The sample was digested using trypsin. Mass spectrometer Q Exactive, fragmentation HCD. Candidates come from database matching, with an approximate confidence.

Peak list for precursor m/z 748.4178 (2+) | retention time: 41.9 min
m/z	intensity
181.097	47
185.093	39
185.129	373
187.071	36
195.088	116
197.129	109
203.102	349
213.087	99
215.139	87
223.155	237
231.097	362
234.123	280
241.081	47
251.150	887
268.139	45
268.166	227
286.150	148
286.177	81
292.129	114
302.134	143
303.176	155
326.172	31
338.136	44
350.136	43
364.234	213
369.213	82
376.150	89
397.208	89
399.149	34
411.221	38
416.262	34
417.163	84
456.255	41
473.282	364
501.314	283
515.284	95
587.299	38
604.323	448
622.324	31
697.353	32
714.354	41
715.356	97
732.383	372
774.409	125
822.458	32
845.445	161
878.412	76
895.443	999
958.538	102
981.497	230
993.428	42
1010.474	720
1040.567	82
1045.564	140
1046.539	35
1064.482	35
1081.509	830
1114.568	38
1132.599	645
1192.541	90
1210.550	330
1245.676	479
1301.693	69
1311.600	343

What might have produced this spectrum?
LHISSLASADVVQR
Chance of being right: 99%
Alternatives: none close

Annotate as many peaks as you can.
251.150,b2
1132.599,y11
1245.676,y12
501.314,y4
223.155,a2
364.234,b3
845.445,y8
303.176,y2
286.150,y2-NH3
1045.564,y10
774.409,y7
958.538,y9
Another precursor seems to contribute: ALTEADYQMGLQR, 2+, precursor 748.37. Ions: b2 185.129, b3 286.177, y3 416.262, y4 473.282, y5 604.323, y6 732.383, y7 895.443, y8 1010.474, y9 1081.509, y10 1210.550, y11 1311.600